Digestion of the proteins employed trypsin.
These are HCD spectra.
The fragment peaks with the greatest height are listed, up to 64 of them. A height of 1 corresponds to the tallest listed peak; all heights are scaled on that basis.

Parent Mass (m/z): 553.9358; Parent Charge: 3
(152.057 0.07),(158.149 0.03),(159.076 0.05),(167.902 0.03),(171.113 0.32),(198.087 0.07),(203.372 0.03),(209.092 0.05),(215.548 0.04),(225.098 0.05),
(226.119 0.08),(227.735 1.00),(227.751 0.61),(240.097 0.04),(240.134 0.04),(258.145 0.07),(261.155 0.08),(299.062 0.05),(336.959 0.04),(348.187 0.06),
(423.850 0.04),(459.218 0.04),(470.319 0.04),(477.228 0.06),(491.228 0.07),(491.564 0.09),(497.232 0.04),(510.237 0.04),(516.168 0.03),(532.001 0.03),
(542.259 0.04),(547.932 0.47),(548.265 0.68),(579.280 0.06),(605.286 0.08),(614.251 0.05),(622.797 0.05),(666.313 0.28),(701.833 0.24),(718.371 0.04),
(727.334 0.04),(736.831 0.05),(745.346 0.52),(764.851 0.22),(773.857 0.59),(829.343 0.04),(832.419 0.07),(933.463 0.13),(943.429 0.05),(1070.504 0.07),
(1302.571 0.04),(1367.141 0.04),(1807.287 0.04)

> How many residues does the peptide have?
16 residues.

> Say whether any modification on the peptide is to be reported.
Modifications to report: none.

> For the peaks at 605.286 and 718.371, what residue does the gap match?
The step is 113.085; leucine or isoleucine (L/I) has residue mass 113.084 and matches it.

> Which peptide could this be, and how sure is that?
#1 LGSASSSHTNIQESNK (almost certain, 99%)

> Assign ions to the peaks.
548.265 precursor-17(3+), 773.857 y15(2+), 745.346 y14(2+), 547.932 precursor-18(3+), 171.113 b2, 666.313 y12(2+), 701.833 y13(2+), 764.851 y15-18(2+), 933.463 y8, 261.155 y2, 605.286 y5, 258.145 b3, 832.419 y7, 348.187 y3, 477.228 y4, 579.280 y10(2+), 159.076 int. SA, 736.831 y14-17(2+), 225.098 int. SH, 622.797 y11(2+), 497.232 y14(3+), 718.371 y6, 459.218 y4-18, 727.334 b8, 240.134 b3-18